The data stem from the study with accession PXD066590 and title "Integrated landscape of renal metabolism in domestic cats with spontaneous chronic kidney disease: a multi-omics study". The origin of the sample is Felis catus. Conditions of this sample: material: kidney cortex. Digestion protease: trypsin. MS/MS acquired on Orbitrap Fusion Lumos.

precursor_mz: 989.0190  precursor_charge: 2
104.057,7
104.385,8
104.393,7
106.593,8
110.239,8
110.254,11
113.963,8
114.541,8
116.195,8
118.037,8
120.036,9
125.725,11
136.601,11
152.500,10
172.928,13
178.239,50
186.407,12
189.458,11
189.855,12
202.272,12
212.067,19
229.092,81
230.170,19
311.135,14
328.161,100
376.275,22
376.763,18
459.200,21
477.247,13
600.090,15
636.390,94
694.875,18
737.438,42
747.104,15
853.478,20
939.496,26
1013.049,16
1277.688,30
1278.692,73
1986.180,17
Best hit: NNVMLQPLQSDTPYK(tmt)
Confidence in the match: firm, 99%
PTMs: a TMT 6/10/11-plex tag on K15; Formula: C84[13C]4H142N21[15N]O27S; Precursor error: -0.3 ppm; Bond coverage: 8 of 14; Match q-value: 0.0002; From protein: Collagen type XII alpha 1 chain (COL12A1, A0ABI7XGY5); Measured neutral mass: 1976.023 Da
Annotation:
212.067 → b2-17
229.092 → b2
230.170 → tag ion
311.135 → b3-17
328.161 → b3
376.275 → y1
459.200 → b4
636.390 → y3
737.438 → y4
939.496 → y6
1277.688 → y9